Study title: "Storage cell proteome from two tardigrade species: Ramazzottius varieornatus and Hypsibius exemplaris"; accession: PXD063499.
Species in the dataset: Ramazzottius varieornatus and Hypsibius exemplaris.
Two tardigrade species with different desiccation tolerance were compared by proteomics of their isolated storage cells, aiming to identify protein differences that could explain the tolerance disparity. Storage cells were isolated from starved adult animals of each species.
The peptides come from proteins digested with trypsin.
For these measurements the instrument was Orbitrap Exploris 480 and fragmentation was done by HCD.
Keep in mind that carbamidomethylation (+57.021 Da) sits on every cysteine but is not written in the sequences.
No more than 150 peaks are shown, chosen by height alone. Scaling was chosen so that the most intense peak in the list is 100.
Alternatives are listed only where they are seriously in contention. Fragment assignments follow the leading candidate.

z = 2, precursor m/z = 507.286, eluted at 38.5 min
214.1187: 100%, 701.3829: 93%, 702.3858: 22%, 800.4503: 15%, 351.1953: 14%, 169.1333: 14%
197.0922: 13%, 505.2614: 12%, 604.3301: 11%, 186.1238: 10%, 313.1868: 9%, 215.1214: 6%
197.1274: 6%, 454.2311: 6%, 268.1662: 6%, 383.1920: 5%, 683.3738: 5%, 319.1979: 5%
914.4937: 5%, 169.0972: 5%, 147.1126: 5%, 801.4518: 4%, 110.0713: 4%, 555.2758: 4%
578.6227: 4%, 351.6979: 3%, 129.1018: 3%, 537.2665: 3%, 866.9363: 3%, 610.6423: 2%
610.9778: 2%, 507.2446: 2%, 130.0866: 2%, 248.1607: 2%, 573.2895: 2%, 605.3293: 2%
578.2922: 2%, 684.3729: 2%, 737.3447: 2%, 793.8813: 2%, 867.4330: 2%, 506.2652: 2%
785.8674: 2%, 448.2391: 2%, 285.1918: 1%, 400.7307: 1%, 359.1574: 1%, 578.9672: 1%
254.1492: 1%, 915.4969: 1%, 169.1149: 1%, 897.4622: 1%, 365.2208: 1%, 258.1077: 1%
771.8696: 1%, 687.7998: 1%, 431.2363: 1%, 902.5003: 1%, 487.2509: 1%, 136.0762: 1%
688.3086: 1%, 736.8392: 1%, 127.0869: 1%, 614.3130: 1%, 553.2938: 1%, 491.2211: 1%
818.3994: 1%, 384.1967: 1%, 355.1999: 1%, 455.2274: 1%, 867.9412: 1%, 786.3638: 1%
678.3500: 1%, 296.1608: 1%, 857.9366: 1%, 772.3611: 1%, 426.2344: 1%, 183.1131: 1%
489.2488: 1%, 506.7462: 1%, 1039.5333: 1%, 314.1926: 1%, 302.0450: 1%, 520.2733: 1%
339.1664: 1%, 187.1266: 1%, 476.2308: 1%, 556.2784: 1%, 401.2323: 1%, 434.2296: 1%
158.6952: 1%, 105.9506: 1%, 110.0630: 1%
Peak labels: 147.11: y_1 | 248.16: y_2 | 319.20: y_3 | 448.24: y_4 | 505.26: y_5 | 604.33: y_6 | 701.38: y_7 | 351.20: y_7++ | 800.45: y_8 | 400.73: y_8++ | 914.49: y_9 | 214.12: b_2 | 313.19: b_3 | 129.10: y_1-H2O | 130.09: y_1-NH3 | 487.25: y_5-H2O | 683.37: y_7-H2O | 897.46: y_9-NH3 | 197.09: b_2-NH3 | 296.16: b_3-NH3 | 678.35: b_7-NH3 | 186.12: a_2 | 285.19: a_3 | 169.13: int(VP-CO) | 197.13: int(VP) | 254.15: int(PVG) | 258.11: int(GEA) | 359.16: int(GEAT) | 383.19: int(PVGE) | 454.23: int(PVGEA) | 555.28: int(PVGEAT) | 187.13: a_2 M+1 | 215.12: b_2 M+1 | 314.19: b_3 M+1 | 351.70: y_7++ M+1 | 384.20: int(PVGE) M+1 | 401.23: y_8++ M+1 | 506.27: y_5 M+1 | 556.28: int(PVGEAT) M+1 | 605.33: y_6 M+1 | 684.37: y_7-H2O M+1 | 702.39: y_7 M+1 | 801.45: y_8 M+1 | 915.50: y_9 M+1
Rank 1: VNVPVGEATK
Confidence in the match: 99%
Alternative assignments: none
Modifications: none
Chemical formula: C44H76N12O15
Monoisotopic mass: 1012.5553 Da
Explained intensity: 85%
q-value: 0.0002
From protein: Uncharacterized protein (RvY_07570-1, A0A1D1V2M9)
Protein positions: 53-62
Neutral mass: 1012.557 Da